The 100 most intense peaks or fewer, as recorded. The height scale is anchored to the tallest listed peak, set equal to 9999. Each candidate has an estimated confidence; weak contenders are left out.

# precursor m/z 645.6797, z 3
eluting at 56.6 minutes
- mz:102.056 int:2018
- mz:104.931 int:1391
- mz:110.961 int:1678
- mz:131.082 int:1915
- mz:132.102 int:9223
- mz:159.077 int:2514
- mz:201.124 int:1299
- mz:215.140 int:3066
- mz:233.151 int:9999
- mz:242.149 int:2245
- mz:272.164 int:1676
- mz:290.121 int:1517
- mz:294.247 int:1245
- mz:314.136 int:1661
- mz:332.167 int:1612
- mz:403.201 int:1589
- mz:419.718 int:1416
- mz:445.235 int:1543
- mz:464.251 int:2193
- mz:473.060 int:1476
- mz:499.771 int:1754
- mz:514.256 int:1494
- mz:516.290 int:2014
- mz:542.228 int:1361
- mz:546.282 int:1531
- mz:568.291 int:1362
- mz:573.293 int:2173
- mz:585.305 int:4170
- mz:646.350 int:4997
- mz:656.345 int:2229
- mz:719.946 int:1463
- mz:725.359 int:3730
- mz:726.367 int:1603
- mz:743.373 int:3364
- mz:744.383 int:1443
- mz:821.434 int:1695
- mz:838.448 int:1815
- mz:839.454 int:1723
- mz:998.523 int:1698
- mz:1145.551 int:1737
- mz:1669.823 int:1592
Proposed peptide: SALQNAASIAAM(ox)ILTTETL (99%)
Chemical formula: C82H143N21O30S
Precursor mass error: +7.3 ppm
Observed mass: 1934.017 Da
Cleavage: one end was not made by the enzyme
Stretches of unproven order: S1-A2, Q4-N5, I9-A11, I13-E17
Peaks accounted for:
233.151  y_2
132.102  y_1
585.305  b_6
725.359  b_8-H2O
743.373  b_8
215.140  y_2-H2O
159.077  b_2
242.149  internal LQ
656.345  b_7
102.056  immonium E
131.082  a_2
838.448  b_9-H2O
1145.551  b_12
839.454  b_9-H2O 13C
998.523  b_11
272.164  b_3
332.167  internal AM(ox)I
726.367  b_8-H2O 13C
403.201  internal IAAM(ox)
445.235  y_4-H2O
546.282  y_5-H2O
514.256  b_5
744.383  b_8 13C
201.124  internal SI

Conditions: Taxonomy: Desulfofundulus sp. TPOSR. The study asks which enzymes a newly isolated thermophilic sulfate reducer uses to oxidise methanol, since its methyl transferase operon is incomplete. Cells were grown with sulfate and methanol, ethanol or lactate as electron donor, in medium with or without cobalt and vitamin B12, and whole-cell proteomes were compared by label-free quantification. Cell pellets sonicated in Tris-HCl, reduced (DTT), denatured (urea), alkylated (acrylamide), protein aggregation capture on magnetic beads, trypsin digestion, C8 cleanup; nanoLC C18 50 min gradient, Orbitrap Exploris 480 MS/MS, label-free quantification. Conditions of this sample: strain: TPOSR (DSM 110707); genome: GCF_011393055.1; material: cells; treatment: lactate (20 mM) as electron donor; time: mid-exponential phase. Proteolysis: trypsin. Acquisition details: instrument Orbitrap Exploris 480, fragmentation HCD.